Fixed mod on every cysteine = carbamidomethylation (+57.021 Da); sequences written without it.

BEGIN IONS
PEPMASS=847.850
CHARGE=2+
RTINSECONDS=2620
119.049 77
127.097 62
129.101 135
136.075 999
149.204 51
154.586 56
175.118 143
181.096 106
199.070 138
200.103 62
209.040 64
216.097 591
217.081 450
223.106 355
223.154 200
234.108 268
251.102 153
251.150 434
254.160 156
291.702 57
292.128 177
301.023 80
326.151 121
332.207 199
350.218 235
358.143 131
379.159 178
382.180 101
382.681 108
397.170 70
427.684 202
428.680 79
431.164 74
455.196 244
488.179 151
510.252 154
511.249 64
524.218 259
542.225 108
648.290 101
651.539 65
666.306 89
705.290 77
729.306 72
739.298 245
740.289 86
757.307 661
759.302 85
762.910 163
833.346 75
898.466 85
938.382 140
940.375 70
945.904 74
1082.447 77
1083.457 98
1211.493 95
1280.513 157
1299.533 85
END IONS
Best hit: HLVCSCPPMESYQS
Match confidence: confident, 99%
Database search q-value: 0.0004
Protein: Glycine dehydrogenase (decarboxylating) (gcvP, A0A0K2G6R6)
Taxon: Nitrospira moscoviensis
Observed mass: 1693.685 Da
Stretches of unproven order: H1-L2, S5-C6, P8-M9, Q13-S14
Fragment annotation:
136.075,imm(Y)
757.307,b6
216.097,y2-H2O
217.081,y2-NH3
251.150,b2
223.106,internal SY-CO
234.108,y2
739.298,b6-H2O
455.196,internal PPME
350.218,b3
427.684,b7++
223.154,a2
332.207,b3-H2O
379.159,y3-H2O
292.128,internal YQ
1280.513,b11-H2O
510.252,b4
251.102,internal SY
938.382,y8
358.143,internal PME
326.151,internal PPM
542.225,internal PPMES
1083.457,b9 isotope
1211.493,b10
705.290,internal PPMESY
1082.447,b9
397.170,y3

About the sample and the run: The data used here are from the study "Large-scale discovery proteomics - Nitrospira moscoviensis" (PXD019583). The sample is from Nitrospira moscoviensis. Conditions of this sample: run type: fraction series; strain: M-1; genome: NZ_CP011801.1; material: cells; medium: NOB mineral salts medium with nitrite; setting: membrane bioreactor, steady state; extract: soluble protein fraction, high pH reversed-phase fractionated; fraction: high pH fraction 3. Cleavage enzyme: trypsin. Source instrument: Q Exactive.